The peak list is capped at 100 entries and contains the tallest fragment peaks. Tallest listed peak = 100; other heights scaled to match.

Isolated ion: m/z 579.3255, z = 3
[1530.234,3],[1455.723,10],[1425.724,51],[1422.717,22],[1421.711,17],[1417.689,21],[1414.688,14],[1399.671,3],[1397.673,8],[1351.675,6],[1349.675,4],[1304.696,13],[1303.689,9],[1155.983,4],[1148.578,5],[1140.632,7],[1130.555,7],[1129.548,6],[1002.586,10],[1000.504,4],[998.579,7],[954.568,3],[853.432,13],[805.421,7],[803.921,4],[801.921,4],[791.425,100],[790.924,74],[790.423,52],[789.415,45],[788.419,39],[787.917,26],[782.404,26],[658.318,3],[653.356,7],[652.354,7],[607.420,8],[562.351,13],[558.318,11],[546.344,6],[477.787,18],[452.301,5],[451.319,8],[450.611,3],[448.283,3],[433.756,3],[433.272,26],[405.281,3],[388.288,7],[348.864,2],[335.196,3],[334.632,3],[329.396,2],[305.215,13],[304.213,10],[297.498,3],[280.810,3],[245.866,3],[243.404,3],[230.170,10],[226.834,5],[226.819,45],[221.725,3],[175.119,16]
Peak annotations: y1 +R = 175.119, y2 +K(+304.21) = 607.420, y2++ = 304.213, y5 +AFE = 954.568, y5++ = 477.787, y7 +GE = 1140.632, y8 +Y = 1303.689, y8++ = 652.354, b1 +(+304.21)-Q = 433.272, b3 +YG = 653.356, b4 +E = 782.404, b5 +A = 853.432, b6 +F = 1000.504, b7 +E = 1129.548, y4-NH3++ = 433.756, a1 = 405.281, tag ion = 305.215, b7 13C = 1130.555, y8 13C = 1304.696
ID: (+304.21)-QYGEAFEK(+304.21)R (99%)
PTMs: a TMTpro tag on the N-terminus and a TMTpro tag on K8; Calculated monoisotopic mass: 1734.9550 Da; Explained intensity: 23%; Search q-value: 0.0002; Residues the ladder does not order: none

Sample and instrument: Protein digestion was performed with trypsin. Instrument | Orbitrap Fusion Lumos.